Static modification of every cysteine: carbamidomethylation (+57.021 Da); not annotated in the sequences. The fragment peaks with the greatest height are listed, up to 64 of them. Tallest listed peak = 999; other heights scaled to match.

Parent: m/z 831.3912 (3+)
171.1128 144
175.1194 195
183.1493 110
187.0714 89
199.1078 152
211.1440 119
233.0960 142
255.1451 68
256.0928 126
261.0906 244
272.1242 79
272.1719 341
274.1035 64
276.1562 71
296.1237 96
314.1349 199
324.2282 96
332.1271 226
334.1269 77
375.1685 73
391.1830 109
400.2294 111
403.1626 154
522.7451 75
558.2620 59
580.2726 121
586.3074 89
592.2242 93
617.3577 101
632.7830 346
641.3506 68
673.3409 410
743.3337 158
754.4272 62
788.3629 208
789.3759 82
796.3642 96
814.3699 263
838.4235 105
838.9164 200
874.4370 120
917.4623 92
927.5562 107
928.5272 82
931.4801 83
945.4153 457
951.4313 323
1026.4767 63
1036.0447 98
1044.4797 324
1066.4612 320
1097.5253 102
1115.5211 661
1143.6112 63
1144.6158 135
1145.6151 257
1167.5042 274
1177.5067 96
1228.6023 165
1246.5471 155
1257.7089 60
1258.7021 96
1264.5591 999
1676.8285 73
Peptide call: EAELHYAMVALPTDYDSWQPR (99%)
PTMs: none
Theoretical neutral mass: 2491.1478 Da
Mass error: +1.6 ppm
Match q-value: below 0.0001
Organism: Myxococcus xanthus
Fragment ions: 171.1128 -> int VA | 175.1194 -> y1 | 183.1493 -> int LP-CO | 199.1078 -> int PT | 211.1440 -> int LP | 255.1451 -> y2-NH3 | 272.1719 -> y2 | 296.1237 -> int PTD-H2O | 314.1349 -> int PTD | 400.2294 -> y3 | 522.7451 -> b9++ | 558.2620 -> b10++ | 580.2726 -> b5 | 586.3074 -> y4 | 592.2242 -> int PTDYD | 632.7830 -> y10++ | 673.3409 -> y5 | 743.3337 -> b6 | 788.3629 -> y6 | 796.3642 -> b7-H2O | 814.3699 -> b7 | 945.4153 -> b8 | 951.4313 -> y7 | 1026.4767 -> b9-H2O | 1044.4797 -> b9 | 1066.4612 -> y8 | 1115.5211 -> b10 | 1167.5042 -> y9 | 1228.6023 -> b11 | 1246.5471 -> y10-H2O | 1264.5591 -> y10

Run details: Sample origin: Myxococcus xanthus DK 1622. The sample: strain: DK1622 derivative. The enzyme used for digestion was trypsin. Data were collected on Q Exactive.